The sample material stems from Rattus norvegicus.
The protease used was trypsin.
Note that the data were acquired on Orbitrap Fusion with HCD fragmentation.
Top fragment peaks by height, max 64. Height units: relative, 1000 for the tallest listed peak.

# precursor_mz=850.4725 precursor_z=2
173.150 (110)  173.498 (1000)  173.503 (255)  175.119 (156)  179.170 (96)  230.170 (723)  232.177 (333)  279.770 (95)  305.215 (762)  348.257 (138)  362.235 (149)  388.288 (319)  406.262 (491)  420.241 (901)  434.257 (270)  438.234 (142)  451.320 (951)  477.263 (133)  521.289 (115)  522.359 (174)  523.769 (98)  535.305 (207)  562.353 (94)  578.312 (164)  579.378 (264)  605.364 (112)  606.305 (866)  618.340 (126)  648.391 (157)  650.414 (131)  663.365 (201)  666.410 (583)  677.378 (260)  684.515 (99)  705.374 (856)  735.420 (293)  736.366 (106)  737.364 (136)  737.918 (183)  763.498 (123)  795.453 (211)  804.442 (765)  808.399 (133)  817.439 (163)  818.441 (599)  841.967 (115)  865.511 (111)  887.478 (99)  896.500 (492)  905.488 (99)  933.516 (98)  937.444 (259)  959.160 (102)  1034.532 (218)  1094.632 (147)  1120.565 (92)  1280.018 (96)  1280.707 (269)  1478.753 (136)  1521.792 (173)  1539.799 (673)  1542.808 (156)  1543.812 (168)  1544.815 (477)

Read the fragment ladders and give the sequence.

The precursor ion (m/z 850.4725, charge 2+) has a neutral mass of 1698.930 Da.

y series, C-terminal residue first, counted from water plus a proton (19.018):
y1 451.320: +432.302 = K(+304.21)
y2 579.378: +128.058 = Q
y3 666.410: +87.032 = S
y4 795.453: +129.043 = E
y5 896.500: +101.047 = T
y7 1094.632: +198.132 = perhaps V + V
y ion 1280.707: +186.075 = possibly W, or A + D, or E + G (order not shown)
The whole peptide (MH+) lies 419.23 above the last y ion, matching D with the terminal +304.21

b fragments, read from the N-terminus, starting with one proton (1.007):
b1 420.241: +419.234 = D with the terminal +304.21
b2 477.263: +57.022 = G
b3 606.305: +129.042 = E
b4 705.374: +99.069 = V
b5 804.442: +99.068 = V
b6 905.488: +101.046 = T
b7 1034.532: +129.044 = E
Gap between the last b ion and the whole peptide (MH+, less water): 647.40 = an unassigned stretch

Peptide matched to the spectrum: (+304.21)-DGEVVTESQK(+304.21), computed mass 1698.929 Da.

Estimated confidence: 0.99
Peak annotations:
* 451.320 = y1 +K(+304.21)
* 579.378 = y2 +Q
* 666.410 = y3 +S
* 795.453 = y4 +E
* 896.500 = y5 +T
* 1094.632 = y7 +VV
* 1280.707 = y9 +GE
* 420.241 = b1 +(+304.21)-D
* 477.263 = b2 +G
* 606.305 = b3 +E
* 705.374 = b4 +V
* 804.442 = b5 +V
* 905.488 = b6 +T
* 1034.532 = b7 +E
* 562.353 = y2-NH3
* 887.478 = b6-H2O
* 578.312 = a3
* 677.378 = a4
* 305.215 = whole tag